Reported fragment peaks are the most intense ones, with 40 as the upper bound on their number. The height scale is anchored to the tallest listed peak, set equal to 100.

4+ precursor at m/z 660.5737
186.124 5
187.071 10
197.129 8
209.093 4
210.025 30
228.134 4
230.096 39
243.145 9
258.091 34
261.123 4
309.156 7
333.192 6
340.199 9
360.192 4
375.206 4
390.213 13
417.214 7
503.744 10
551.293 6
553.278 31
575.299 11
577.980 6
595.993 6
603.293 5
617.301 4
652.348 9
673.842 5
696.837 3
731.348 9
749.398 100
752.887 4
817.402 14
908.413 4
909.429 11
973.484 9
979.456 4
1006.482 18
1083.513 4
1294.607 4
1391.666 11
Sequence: GGKPPNPSTHPYLTGEPC[Carbamidomethyl]PVYGWK (high)
Precursor error: +0.7 ppm | Bonds covered: 14 of 23 | Residues the ladder does not order: G1-K3, P5-N6, P7-H10, P11-Y12, T14-G15, W23-K24
Peak annotations:
186.124 int(GK)
187.071 int(GE)
197.129 int(PV)
230.096 int(PC[Carbamidomethyl]-CO)
243.145 b_3
258.091 int(PC[Carbamidomethyl])
261.123 int(PY)
309.156 int(PPN)
333.192 y_2
340.199 b_4
360.192 int(PVY)
375.206 y_6^2+
390.213 y_3
417.214 int(PVYG)
503.744 y_8^2+
551.293 b_6
553.278 y_4
603.293 int(PVYGW)
617.301 b_12^2+
652.348 y_5
673.842 b_13^2+
749.398 y_6
752.887 b_15^2+
817.402 b_16^2+
909.429 y_7
973.484 b_10
1006.482 y_8

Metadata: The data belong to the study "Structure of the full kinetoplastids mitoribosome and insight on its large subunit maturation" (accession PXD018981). Organisms in this study: Leishmania tarentolae and Trypanosoma cruzi cruzi. The protease here was trypsin. Tandem mass spectra were obtained on Q Exactive.